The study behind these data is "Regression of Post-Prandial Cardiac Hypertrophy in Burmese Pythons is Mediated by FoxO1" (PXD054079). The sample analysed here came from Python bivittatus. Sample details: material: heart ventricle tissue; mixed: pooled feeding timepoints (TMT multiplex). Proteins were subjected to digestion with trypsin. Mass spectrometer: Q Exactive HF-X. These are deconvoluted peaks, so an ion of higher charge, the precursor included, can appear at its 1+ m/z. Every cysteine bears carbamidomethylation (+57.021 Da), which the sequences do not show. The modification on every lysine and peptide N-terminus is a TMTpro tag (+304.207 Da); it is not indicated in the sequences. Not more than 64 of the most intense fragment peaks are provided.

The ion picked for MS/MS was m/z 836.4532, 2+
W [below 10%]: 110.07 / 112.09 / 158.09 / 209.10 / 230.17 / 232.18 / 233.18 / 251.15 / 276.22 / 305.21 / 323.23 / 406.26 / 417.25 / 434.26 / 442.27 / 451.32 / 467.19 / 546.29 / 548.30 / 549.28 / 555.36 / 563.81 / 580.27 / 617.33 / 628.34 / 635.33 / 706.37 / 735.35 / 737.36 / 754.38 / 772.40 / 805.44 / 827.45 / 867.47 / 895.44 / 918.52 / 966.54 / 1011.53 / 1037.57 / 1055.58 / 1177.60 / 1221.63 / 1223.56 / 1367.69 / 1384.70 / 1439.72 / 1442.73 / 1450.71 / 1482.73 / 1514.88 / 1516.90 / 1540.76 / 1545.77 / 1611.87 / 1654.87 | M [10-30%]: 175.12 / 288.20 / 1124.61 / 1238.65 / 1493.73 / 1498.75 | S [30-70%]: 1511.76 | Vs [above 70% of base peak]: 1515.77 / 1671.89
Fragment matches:
| m/z | ion |
|---|---|
| 175.12 | y1 |
| 288.20 | y2 |
| 417.25 | y3 |
| 546.29 | y4 |
| 617.33 | y5 |
| 754.38 | y6 |
| 867.47 | y7 |
| 966.54 | y8 |
| 1037.57 | y9 |
| 1124.61 | y10 |
| 1238.65 | y11 |
| 434.26 | b1 |
| 548.30 | b2 |
| 635.33 | b3 |
| 706.37 | b4 |
| 805.44 | b5 |
| 918.52 | b6 |
| 1055.58 | b7 |
| 563.81 | b8^2 |
| 628.34 | b9^2 |
| 1384.70 | b10 |
| 158.09 | y1-NH3 |
| 737.36 | y6-NH3 |
| 1221.63 | y11-NH3 |
| 1367.69 | b10-NH3 |
| 406.26 | a1 |
| 827.45 | parent-H2O^2 |
| 1671.89 | parent |
| 467.19 | HAEE internal |
| 110.07 | H immonium |
| 112.09 | R-NH3 immonium |
| 305.21 | intact tag |
Proposed sequence: ENSAVLHAEELR
Conf.: 0.99
Other contenders: none close
Precursor error: +0.4 ppm
Intensity explained: 46%
Bonds covered: 11 of 11
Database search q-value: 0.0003
Protein: Hsc70-interacting protein (ST13, A0A9F2R6N5)
Residues: 18-29
Precursor neutral mass: 1670.892 Da